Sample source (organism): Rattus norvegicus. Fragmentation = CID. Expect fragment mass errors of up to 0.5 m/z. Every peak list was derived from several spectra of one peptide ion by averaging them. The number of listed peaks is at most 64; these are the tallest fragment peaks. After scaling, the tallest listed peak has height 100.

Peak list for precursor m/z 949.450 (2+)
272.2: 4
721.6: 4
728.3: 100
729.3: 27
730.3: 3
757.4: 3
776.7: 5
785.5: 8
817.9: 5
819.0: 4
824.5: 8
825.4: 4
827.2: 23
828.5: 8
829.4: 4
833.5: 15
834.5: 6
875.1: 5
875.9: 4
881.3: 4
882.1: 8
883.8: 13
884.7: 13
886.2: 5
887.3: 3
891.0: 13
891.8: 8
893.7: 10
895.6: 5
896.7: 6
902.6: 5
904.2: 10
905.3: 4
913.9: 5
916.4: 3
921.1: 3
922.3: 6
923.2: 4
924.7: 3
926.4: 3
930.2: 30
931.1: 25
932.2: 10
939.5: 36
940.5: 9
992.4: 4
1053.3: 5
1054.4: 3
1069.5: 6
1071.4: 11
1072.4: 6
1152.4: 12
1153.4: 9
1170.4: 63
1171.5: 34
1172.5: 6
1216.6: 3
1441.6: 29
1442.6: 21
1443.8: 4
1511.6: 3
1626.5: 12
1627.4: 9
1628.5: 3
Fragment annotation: 272.2 y2, 728.3 y6, 729.3 y6 isotope, 785.5 y13++, 827.2 y7, 922.3 y8-H2O, 923.2 y8-H2O isotope, 1053.3 b10-H2O, 1069.5 y9, 1071.4 b10, 1072.4 b10 isotope, 1152.4 b11-H2O, 1153.4 b11-H2O isotope, 1170.4 b11, 1171.5 b11 isotope, 1216.6 y10, 1441.6 y12, 1442.6 y12 isotope, 1511.6 b14, 1626.5 b15, 1627.4 b15 isotope
Top hit: DGGVQPQFEIVPEDDPR (prob. 99%)
Modified residues: none
Explained intensity: 54%
Backbone bonds with an ion: 8 of 16
Protein: Transforming growth factor beta regulator 1 (Tbrg1, Q5PQK8)
Species: Rattus norvegicus
Residues whose order the peaks leave open: D1-V4, P6-Q7, E9-I10, P12-D14, P16-R17